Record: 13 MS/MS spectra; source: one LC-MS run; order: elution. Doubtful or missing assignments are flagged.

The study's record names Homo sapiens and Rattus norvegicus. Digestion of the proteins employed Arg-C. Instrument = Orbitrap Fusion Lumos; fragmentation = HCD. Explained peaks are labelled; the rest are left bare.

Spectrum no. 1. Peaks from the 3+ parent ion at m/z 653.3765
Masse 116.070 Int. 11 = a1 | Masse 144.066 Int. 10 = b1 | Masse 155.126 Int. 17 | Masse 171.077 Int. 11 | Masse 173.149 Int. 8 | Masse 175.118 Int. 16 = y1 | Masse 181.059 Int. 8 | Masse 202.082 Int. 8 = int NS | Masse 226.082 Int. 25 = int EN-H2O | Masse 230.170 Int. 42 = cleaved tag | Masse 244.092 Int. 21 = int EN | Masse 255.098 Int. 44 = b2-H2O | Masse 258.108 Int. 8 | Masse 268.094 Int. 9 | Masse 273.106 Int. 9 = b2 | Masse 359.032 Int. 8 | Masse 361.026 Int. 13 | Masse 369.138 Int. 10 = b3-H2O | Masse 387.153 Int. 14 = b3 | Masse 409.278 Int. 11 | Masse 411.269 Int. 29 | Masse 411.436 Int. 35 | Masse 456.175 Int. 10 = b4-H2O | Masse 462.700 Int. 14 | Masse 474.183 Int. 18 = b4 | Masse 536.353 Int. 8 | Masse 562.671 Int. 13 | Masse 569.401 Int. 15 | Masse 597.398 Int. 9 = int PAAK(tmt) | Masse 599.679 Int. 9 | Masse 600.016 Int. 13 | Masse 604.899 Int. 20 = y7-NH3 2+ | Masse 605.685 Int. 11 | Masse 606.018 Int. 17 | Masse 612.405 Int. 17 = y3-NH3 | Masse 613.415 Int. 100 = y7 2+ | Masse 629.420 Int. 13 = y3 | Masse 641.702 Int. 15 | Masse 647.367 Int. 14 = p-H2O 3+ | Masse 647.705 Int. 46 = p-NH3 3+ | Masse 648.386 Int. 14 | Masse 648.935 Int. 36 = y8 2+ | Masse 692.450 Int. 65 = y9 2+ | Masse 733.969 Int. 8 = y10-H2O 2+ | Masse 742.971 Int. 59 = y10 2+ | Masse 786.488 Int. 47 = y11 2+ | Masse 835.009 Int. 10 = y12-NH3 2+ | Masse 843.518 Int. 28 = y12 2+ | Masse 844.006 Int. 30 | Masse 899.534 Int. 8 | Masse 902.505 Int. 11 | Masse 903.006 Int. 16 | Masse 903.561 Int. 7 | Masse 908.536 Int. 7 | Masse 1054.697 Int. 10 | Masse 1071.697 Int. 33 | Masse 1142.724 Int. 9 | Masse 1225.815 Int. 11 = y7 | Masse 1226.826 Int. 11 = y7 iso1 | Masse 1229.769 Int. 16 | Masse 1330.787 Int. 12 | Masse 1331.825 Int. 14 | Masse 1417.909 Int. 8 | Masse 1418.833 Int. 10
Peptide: (ac)-TENSTSAPAAK(tmt)PK(tmt)R (99%)

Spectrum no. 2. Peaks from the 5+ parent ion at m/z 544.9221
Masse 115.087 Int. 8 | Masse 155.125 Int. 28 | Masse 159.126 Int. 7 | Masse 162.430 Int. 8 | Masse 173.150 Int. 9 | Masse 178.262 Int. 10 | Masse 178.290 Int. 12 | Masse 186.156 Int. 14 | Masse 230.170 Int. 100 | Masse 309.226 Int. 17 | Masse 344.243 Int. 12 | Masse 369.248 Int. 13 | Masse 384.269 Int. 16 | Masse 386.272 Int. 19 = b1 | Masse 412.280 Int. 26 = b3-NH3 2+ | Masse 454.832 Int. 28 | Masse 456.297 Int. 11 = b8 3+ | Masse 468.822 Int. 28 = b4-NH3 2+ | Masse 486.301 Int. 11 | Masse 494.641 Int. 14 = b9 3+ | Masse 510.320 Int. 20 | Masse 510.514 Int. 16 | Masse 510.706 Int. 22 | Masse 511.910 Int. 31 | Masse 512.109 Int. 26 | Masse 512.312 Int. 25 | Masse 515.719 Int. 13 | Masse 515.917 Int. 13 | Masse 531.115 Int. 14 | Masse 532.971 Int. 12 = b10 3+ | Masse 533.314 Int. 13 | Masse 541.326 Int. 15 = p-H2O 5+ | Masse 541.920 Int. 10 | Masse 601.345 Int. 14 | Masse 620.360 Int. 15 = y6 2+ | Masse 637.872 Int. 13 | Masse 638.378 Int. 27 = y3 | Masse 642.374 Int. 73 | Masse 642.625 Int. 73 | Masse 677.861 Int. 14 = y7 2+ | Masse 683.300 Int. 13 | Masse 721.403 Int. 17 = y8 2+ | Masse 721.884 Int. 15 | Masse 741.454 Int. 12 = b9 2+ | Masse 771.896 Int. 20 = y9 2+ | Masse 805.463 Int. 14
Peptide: (tmt)-RPK(tmt)LPQTSDDEK(tmt)K(tmt)DF (90%)

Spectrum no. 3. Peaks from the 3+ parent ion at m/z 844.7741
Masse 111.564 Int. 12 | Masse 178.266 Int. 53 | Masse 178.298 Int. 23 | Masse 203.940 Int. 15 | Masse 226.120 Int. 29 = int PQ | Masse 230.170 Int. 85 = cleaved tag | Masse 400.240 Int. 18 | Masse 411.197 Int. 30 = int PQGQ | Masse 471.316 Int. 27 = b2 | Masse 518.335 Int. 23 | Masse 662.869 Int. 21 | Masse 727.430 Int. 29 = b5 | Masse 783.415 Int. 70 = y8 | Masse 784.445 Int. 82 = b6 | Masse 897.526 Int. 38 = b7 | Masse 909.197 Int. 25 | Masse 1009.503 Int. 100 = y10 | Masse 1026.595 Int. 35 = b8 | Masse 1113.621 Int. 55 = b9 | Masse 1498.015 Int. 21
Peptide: (tmt)-LQQGAGLESPQGQPEPGAASPQR (90%)

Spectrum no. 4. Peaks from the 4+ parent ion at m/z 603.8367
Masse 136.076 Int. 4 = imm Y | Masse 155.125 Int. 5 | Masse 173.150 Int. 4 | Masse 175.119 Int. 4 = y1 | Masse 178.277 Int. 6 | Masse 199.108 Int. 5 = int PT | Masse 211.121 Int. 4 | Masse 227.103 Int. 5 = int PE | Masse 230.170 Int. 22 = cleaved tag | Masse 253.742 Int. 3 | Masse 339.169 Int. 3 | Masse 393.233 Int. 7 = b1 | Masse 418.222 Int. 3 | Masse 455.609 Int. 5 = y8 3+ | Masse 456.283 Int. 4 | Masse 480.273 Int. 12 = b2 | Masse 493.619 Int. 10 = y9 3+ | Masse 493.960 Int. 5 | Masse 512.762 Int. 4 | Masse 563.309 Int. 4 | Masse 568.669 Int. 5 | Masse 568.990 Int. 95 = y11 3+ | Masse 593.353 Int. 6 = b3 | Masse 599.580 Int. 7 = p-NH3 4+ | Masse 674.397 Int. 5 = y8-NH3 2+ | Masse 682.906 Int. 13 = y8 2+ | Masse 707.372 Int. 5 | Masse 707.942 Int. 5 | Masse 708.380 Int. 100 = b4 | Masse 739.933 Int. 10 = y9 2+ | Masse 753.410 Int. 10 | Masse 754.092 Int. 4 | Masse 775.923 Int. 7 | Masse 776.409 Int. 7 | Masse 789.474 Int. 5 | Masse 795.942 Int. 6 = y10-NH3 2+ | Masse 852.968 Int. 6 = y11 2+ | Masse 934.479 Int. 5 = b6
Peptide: [+229.1629]-YSLDPENPTK[+229.1629]SCK[+229.1629]SR (90%)

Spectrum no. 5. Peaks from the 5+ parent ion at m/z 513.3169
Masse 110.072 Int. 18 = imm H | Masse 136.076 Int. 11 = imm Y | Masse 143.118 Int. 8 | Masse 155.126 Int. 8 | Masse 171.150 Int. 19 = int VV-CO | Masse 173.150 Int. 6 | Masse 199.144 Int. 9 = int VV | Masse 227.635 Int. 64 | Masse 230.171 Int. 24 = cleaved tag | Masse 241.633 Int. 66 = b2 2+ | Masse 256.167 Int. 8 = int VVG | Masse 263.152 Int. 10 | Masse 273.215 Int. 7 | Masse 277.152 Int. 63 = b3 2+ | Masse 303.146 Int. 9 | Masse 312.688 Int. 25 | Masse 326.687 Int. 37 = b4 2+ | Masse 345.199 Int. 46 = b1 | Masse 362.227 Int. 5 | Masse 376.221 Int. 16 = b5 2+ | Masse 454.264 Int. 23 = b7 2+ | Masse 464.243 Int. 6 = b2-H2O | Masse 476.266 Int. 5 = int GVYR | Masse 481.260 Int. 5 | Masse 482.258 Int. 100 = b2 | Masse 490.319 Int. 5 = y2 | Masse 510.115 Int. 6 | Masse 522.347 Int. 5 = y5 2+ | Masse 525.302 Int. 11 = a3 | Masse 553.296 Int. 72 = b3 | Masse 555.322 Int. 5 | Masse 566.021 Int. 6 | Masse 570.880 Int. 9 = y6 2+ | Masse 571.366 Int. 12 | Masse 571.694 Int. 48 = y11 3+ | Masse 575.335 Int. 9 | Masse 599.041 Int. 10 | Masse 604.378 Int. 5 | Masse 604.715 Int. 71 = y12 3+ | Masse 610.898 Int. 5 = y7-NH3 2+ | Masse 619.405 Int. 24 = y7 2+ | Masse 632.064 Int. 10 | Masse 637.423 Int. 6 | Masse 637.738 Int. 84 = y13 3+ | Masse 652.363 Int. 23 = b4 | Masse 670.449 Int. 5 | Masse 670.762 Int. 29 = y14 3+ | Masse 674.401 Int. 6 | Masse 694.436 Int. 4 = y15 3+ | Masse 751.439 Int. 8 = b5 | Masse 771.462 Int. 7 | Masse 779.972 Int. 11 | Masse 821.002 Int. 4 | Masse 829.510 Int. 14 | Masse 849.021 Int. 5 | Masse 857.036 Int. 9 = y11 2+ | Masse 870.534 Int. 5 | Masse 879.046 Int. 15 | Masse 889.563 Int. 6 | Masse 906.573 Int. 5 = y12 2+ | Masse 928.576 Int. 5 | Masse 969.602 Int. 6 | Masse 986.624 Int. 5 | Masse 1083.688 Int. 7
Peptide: (tmt)-DHAVVVGVYRPPPK(tmt)VK(tmt)N (99%)

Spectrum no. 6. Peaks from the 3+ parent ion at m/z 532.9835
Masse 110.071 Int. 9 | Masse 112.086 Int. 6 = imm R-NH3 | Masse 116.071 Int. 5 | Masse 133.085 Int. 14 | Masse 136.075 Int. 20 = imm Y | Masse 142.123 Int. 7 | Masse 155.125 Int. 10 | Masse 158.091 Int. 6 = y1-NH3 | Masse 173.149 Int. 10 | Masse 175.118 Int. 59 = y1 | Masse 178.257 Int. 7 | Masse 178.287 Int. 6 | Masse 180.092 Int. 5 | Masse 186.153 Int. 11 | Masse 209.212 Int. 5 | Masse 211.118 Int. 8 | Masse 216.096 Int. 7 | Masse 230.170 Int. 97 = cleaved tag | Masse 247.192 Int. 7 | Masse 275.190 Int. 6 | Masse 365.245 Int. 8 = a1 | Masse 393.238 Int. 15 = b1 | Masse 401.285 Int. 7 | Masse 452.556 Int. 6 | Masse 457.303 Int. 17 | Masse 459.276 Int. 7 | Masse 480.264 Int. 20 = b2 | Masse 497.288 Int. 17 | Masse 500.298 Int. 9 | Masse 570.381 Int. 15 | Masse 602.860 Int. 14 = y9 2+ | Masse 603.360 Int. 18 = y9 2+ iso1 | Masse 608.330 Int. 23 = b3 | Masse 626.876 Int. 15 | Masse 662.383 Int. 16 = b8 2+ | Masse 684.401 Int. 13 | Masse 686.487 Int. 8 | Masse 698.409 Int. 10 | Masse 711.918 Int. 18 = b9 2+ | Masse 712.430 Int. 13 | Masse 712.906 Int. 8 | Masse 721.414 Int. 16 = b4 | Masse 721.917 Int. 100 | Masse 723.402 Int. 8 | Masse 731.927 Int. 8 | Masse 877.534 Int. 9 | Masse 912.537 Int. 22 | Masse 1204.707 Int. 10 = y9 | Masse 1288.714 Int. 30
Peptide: [+229.1629]-YSQICAK[+229.1629]AVR (90%)

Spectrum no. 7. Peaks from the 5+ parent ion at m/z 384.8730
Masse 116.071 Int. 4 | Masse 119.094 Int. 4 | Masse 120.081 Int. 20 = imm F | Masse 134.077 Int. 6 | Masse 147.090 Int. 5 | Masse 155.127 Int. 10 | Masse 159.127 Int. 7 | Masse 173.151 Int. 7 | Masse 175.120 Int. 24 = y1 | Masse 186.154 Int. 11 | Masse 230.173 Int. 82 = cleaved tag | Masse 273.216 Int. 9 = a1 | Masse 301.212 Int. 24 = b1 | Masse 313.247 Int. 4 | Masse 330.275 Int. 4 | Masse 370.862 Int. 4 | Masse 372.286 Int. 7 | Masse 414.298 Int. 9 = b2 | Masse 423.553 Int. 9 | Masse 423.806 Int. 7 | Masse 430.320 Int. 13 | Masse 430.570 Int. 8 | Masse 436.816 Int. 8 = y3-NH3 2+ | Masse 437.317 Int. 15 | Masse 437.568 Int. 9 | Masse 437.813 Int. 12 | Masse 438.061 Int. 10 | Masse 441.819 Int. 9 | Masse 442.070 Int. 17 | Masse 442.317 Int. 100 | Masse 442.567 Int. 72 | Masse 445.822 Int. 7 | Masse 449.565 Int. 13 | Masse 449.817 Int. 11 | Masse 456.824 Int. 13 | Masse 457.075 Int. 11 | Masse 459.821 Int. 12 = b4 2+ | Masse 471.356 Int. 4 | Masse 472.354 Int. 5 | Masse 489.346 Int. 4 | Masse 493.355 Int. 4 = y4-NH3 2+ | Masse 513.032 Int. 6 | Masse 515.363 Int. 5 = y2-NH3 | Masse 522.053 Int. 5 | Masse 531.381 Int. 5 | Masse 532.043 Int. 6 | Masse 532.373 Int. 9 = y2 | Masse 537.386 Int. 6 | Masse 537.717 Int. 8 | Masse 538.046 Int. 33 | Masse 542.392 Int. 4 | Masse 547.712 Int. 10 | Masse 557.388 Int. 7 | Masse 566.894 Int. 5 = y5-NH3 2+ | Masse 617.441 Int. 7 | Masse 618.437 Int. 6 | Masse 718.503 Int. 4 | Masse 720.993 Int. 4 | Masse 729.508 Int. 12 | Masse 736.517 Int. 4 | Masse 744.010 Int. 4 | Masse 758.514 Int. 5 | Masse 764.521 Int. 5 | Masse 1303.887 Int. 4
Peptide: (tmt)-ALK(tmt)FIK(tmt)K(tmt)R (99%)

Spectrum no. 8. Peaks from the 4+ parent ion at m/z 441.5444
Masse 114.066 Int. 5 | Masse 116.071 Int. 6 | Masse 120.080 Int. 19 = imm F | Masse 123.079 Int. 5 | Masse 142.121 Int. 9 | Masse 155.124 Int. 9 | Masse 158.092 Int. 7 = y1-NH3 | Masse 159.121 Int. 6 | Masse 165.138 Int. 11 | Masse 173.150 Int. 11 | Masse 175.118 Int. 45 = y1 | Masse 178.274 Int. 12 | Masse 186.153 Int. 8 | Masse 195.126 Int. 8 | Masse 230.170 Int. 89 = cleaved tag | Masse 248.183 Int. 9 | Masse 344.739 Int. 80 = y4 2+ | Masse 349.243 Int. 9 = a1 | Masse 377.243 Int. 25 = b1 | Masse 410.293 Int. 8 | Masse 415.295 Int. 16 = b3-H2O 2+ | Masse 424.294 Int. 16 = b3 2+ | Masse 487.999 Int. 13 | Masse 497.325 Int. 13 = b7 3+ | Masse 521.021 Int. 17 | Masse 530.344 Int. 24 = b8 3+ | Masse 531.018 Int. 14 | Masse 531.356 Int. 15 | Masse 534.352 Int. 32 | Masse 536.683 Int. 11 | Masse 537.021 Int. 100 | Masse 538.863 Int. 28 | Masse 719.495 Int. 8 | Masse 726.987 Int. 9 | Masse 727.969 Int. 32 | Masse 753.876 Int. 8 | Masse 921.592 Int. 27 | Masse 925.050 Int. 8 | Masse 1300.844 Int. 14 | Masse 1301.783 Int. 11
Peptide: (tmt)-FIK(tmt)IDGK(tmt)VR (80%); or (tmt)-FLK(tmt)IDGK(tmt)VR (15%)

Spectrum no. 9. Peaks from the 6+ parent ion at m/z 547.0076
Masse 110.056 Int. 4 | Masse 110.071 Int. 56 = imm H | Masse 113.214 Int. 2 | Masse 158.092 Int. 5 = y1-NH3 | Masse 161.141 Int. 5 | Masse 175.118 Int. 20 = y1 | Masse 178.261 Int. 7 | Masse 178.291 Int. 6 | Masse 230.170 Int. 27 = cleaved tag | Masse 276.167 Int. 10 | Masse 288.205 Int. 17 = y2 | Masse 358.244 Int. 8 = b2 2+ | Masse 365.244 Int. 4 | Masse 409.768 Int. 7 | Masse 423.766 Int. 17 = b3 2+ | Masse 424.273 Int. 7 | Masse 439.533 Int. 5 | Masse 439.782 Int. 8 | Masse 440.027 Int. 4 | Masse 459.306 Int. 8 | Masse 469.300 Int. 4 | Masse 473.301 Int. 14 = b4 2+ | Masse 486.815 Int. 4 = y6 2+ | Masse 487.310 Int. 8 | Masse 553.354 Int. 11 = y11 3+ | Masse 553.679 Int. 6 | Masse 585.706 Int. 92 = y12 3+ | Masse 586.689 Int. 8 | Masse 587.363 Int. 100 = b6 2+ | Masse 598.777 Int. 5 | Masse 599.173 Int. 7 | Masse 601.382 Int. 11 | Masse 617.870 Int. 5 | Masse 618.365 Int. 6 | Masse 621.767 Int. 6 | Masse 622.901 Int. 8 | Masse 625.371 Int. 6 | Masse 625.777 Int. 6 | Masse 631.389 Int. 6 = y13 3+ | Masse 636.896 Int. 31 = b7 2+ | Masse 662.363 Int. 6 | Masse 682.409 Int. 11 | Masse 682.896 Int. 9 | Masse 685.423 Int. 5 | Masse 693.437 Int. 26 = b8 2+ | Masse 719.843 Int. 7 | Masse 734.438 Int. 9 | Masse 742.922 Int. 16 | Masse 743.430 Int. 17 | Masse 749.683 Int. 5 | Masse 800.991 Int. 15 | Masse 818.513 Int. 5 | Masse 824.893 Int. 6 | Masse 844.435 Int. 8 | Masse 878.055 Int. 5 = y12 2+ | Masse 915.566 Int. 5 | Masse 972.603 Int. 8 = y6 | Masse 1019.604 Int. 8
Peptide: (tmt)-K(tmt)QMVIDVLHPGK(tmt)ATVPK(tmt)TEIR (99%)

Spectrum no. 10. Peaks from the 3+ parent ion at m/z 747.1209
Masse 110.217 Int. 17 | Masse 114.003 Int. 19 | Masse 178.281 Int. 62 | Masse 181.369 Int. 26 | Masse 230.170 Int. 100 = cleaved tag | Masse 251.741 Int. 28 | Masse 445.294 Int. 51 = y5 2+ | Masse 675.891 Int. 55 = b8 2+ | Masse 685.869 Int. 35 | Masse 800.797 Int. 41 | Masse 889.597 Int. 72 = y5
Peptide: (tmt)-YESLK(tmt)GVDPK(tmt)FLR (60%)

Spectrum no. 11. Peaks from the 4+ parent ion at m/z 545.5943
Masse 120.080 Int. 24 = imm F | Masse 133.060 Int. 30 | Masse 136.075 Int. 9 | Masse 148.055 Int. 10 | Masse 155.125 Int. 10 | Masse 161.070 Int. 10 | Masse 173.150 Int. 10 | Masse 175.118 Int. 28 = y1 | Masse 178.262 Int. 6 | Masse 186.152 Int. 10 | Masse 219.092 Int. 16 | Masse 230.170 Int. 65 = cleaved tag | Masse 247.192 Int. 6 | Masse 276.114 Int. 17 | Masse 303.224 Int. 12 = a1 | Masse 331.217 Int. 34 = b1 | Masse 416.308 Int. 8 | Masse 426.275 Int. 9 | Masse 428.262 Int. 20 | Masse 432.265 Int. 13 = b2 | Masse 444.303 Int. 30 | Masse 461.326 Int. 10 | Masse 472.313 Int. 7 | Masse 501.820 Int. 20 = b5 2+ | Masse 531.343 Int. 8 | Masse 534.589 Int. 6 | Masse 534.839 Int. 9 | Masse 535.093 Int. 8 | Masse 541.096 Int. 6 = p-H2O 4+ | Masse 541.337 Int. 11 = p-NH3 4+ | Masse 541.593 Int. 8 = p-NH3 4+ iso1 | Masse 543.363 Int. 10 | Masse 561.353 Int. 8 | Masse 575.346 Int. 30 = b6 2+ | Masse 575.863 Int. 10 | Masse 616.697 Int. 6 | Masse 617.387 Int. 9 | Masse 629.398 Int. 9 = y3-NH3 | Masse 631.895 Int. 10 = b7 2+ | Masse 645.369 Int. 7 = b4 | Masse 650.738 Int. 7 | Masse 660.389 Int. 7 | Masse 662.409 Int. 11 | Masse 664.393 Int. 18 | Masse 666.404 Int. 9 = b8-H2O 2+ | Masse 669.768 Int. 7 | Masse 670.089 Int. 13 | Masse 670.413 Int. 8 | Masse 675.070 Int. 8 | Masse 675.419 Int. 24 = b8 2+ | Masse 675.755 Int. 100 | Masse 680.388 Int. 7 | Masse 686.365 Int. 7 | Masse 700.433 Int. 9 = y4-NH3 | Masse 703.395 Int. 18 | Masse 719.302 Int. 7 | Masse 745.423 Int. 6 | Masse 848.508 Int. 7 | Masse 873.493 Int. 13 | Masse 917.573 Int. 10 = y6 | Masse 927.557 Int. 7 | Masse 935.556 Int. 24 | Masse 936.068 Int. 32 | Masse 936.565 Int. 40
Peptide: (tmt)-TTVNK(tmt)FLSLANK(tmt)R (99%)

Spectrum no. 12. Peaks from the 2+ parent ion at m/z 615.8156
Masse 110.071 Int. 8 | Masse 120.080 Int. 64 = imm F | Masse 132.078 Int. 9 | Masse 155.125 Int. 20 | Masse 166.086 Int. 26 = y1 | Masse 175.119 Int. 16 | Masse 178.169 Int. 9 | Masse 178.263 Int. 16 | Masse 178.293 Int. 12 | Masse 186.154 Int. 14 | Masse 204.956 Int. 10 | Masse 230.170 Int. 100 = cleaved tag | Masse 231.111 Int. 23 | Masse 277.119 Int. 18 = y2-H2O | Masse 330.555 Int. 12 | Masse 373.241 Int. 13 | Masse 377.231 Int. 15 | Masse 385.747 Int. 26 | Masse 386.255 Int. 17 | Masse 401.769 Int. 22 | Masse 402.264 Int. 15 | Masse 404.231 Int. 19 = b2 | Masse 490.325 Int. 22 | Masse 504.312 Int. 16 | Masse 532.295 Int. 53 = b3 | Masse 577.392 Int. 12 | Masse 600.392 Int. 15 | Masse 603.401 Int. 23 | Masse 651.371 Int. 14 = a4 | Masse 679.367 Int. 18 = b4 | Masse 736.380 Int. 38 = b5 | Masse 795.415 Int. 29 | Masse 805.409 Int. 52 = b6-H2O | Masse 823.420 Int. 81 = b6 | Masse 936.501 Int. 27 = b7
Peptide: (tmt)-SSQFGSLEF (99%)

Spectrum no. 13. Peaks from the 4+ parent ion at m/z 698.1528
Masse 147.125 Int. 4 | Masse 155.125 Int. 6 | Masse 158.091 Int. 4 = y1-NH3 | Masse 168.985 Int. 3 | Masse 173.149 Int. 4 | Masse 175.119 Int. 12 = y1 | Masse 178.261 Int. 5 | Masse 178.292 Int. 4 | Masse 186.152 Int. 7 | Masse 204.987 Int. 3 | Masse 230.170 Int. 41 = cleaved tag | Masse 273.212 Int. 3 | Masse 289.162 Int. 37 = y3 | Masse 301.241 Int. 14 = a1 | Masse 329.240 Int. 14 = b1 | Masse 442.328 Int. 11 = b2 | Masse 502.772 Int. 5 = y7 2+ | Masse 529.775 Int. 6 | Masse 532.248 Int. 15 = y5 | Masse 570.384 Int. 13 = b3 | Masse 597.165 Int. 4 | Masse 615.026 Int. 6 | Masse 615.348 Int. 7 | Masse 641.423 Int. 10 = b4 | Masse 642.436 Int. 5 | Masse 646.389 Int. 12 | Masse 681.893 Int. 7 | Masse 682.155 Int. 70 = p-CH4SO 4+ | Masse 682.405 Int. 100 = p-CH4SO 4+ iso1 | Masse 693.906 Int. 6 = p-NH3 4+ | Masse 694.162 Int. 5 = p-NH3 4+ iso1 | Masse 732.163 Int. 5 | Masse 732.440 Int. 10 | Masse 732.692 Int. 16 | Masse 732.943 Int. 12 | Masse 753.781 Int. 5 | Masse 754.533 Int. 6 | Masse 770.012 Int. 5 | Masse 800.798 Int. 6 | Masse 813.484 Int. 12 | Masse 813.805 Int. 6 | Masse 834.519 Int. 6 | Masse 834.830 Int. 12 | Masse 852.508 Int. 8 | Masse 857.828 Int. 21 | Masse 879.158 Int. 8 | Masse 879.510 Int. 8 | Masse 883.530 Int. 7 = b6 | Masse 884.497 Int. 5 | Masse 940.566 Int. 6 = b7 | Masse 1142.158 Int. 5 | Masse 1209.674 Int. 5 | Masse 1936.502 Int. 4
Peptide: (tmt)-VLQALEGLK(tmt)M(ox)VEK(tmt)DQDGGR (99%)